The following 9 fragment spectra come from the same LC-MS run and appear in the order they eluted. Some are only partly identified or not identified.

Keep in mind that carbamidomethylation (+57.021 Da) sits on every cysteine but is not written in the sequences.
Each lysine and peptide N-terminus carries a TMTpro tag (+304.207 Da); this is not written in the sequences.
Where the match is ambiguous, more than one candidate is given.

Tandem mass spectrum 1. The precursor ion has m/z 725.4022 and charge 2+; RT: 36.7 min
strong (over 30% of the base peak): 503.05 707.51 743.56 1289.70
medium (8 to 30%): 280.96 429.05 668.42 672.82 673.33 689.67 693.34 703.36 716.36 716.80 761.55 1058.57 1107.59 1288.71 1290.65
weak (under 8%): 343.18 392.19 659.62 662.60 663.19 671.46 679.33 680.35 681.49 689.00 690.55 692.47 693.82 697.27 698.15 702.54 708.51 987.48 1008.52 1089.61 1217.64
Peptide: SAGTATNTVPAR [80%]; else something unlisted [20%]
Fragment annotation: 343.18 -> y3+; 392.19 -> b1+; 692.47 -> b5+; 716.36 -> p-H2O++; 987.48 -> y10+; 1008.52 -> b8+; 1058.57 -> y11+; 1089.61 -> b9-H2O+; 1107.59 -> b9+

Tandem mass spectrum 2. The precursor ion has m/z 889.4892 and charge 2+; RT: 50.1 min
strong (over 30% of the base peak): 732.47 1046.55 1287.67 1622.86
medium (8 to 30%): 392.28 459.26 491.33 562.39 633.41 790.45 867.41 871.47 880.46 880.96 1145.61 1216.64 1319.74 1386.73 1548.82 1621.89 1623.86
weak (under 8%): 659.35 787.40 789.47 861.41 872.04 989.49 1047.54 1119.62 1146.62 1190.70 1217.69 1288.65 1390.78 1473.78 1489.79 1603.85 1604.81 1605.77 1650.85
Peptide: SVAAVGTTQAEAVNR [99%]
Fragment annotation: 392.28 -> b1+; 459.26 -> y4+; 491.33 -> b2+; 562.39 -> b3+; 633.41 -> b4+; 659.35 -> y6+; 732.47 -> b5+; 787.40 -> y7+; 789.47 -> b6+; 871.47 -> y8-NH3+; 880.46 -> p-H2O++; 989.49 -> y9+; 1046.55 -> y10+; 1047.54 -> y10+ M+1; 1119.62 -> b9+; 1145.61 -> y11+; 1146.62 -> y11+ M+1; 1190.70 -> b10+; 1216.64 -> y12+; 1217.69 -> y12+ M+1; 1287.67 -> y13+; 1288.65 -> y13+ M+1; 1319.74 -> b11+; 1386.73 -> y14+; 1390.78 -> b12+; 1489.79 -> b13+; 1603.85 -> b14+

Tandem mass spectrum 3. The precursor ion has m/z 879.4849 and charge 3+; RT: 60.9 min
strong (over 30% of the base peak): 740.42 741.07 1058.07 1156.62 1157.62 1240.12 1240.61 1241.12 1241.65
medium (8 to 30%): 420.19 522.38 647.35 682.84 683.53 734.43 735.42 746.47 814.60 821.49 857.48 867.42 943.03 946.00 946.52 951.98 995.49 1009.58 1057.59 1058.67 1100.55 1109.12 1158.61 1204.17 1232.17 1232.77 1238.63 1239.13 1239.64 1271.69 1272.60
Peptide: DQVVGEKN(deam)FSTSPDAK picked at isotope +1 [90%]
Fragment annotation: 420.19 -> b1+; 522.38 -> y2+; 647.35 -> b3+; 682.84 -> b7++; 734.43 -> y4+; 735.42 -> y4+ M+1; 740.42 -> b8++; 746.47 -> b4+; 821.49 -> y5+; 857.48 -> b10++; 946.00 -> y12++; 951.98 -> b12++; 995.49 -> y13++; 1009.58 -> y7+; 1057.59 -> b14++; 1156.62 -> y8+; 1157.62 -> y8+ M+1; 1271.69 -> y9+; 1272.60 -> y9+ M+1

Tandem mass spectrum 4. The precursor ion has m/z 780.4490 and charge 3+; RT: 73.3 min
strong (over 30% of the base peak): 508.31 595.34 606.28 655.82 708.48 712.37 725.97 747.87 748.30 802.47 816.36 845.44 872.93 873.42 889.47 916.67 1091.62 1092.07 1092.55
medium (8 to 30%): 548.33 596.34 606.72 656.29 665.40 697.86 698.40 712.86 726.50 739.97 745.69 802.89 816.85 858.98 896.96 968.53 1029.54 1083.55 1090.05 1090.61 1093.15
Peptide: VELQN(deam)GHQVLAHISGK [95%]
Fragment annotation: 508.31 -> y2+; 595.34 -> y3+; 596.34 -> y3+ M+1; 606.28 -> b8++; 655.82 -> b9++; 697.86 -> y10++; 708.48 -> y4+; 712.37 -> b10++; 725.97 -> y11++; 747.87 -> b11++; 816.36 -> b12++; 845.44 -> y5+; 872.93 -> b13++; 889.47 -> b5+; 916.67 -> b14++ or y6+; 968.53 -> y15++; 1029.54 -> y7+; 1083.55 -> b7+

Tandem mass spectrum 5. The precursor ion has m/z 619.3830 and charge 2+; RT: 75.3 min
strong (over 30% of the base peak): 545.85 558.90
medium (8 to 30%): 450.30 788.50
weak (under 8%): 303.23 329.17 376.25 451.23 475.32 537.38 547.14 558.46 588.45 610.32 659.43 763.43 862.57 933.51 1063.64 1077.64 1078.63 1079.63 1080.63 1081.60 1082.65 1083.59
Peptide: AVLFVTAGR [80%]; else something unlisted [20%]
Fragment annotation: 1063.64 -> b8+

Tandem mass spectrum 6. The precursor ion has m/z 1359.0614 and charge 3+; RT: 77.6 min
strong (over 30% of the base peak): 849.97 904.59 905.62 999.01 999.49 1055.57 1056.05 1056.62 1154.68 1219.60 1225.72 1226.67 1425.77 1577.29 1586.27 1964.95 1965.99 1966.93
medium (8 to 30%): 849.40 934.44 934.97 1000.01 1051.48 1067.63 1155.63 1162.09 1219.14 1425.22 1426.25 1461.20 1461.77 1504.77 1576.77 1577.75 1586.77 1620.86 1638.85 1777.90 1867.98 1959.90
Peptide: TDAATATDKVDAVEIPDDQN(deam)AVASYPAATLK [75%]; else TDAATATDKVDAVEIPDDQ(deam)NAVASYPAATLK [15%]
Fragment annotation, taking the likeliest candidate: 849.40 -> b11++; 904.59 -> y6+; 905.62 -> y6+ M+1; 934.44 -> b13++; 999.49 -> b14++; 1051.48 -> b8+; 1056.05 -> b15++; 1067.63 -> y7+; 1154.68 -> y8+; 1155.63 -> y8+ M+1; 1162.09 -> b17++ or y28+++; 1219.60 -> b18++; 1225.72 -> y9+; 1226.67 -> y9+ M+1; 1425.77 -> b22++; 1461.20 -> b23++; 1504.77 -> b24++; 1577.29 -> b25-H2O++; 1586.27 -> b25++; 1620.86 -> y25++ or y13-H2O+; 1638.85 -> y13+; 1777.90 -> y29++; 1867.98 -> b13+; 1965.99 -> y16+; 1966.93 -> y16+ M+1

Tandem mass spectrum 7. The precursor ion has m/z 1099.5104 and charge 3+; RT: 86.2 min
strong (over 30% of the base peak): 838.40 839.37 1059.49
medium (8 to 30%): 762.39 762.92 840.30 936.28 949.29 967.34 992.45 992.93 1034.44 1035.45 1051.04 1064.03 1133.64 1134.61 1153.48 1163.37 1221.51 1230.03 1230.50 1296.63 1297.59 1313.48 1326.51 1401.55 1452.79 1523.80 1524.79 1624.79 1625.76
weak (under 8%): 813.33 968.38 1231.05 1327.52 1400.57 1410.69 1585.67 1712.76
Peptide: LVCDIEVYNLTSGQSCGEEPPHICTN [90%]
Fragment annotation: 762.39 -> b10++; 838.40 -> y7+; 839.37 -> y7+ M+1; 949.29 -> b14++ or y8-H2O+; 967.34 -> y8+; 968.38 -> y8+ M+1; 992.93 -> b15++; 1034.44 -> b6+; 1035.45 -> b6+ M+1; 1133.64 -> b7+; 1134.61 -> b7+ M+1; 1153.48 -> y10+; 1230.50 -> b19++; 1296.63 -> b8+; 1313.48 -> y11+; 1400.57 -> y12+; 1410.69 -> b9+; 1523.80 -> b10+; 1524.79 -> b10+ M+1; 1585.67 -> y14+; 1624.79 -> b11+; 1625.76 -> b11+ M+1

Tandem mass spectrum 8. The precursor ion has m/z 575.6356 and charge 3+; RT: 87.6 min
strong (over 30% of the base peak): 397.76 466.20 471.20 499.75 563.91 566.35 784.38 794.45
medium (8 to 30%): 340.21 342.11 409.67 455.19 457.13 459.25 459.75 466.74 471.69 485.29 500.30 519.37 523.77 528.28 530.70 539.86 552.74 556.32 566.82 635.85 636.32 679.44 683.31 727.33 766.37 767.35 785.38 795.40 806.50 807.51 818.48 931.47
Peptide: FNLDFGGNTLHSV [99%]
Fragment annotation: 342.11 -> y3+; 397.76 -> b4++; 455.19 -> y4+; 466.20 -> y9++; 499.75 -> b6++; 519.37 -> b7-H2O++; 523.77 -> y10++; 528.28 -> b7++; 556.32 -> y5+; 566.35 -> b2+; 635.85 -> b9++; 679.44 -> b3+; 727.33 -> y7+; 766.37 -> y8-H2O+ or a4+; 767.35 -> y8-NH3+; 784.38 -> y8+; 785.38 -> y8+ M+1; 794.45 -> b4+; 795.40 -> b4+ M+1; 931.47 -> y9+

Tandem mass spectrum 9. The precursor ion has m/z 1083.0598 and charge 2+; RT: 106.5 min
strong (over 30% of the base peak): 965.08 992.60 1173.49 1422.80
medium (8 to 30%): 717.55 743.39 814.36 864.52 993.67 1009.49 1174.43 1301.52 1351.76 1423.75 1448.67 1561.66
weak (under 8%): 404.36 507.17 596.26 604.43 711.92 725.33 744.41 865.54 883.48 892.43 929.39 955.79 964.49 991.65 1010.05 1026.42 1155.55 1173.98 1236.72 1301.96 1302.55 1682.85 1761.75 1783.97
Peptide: VTVLFQPFDAPYTYAE [99%]
Fragment annotation: 404.36 -> b1+; 604.43 -> b3+; 717.55 -> b4+; 725.33 -> y6-H2O+; 743.39 -> y6+; 744.41 -> y6+ M+1; 814.36 -> y7+; 864.52 -> b5+; 865.54 -> b5+ M+1; 929.39 -> y8+; 964.49 -> a6+; 992.60 -> b6+; 993.67 -> b6+ M+1; 1155.55 -> y10-H2O+; 1173.49 -> y10+; 1236.72 -> b8+; 1301.52 -> y11+; 1351.76 -> b9+; 1422.80 -> b10+; 1423.75 -> b10+ M+1; 1448.67 -> y12+; 1561.66 -> y13+; 1682.85 -> b12+; 1761.75 -> y15+; 1783.97 -> b13+

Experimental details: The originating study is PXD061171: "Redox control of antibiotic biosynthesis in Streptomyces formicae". Derived from Streptomyces formicae. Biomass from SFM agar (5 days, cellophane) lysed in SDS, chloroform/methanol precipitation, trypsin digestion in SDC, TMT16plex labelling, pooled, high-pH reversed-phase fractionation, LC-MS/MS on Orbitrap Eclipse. Recorded for this sample: material: whole-cell biomass; medium: SFM agar; time: 5 days growth. The enzyme used for digestion was trypsin. Setup: Orbitrap Eclipse, CID. MS2 resolution: low (0.5 m/z tolerance).